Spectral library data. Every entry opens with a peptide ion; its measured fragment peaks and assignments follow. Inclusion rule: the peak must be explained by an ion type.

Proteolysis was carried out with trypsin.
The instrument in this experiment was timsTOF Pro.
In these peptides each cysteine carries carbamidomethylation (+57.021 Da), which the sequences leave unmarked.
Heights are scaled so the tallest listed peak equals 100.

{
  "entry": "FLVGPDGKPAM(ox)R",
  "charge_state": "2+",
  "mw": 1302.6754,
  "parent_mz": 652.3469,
  "peaks": [[261.162, 23, "b2"], [360.232, 10, "b3"], [412.224, 12, "y8-CH4SO++"], [444.225, 23, "y8++"], [472.736, 76, "y9++"], [490.244, 9, "y4"], [522.278, 32, "y10++"], [675.367, 10, "y6"], [790.388, 18, "y7"], [887.436, 33, "y8"], [944.462, 100, "y9"], [979.532, 26, "y10-CH4SO"], [1043.540, 24, "y10"], [1303.683, 85, "parent"]]
}
Est. probability: 99%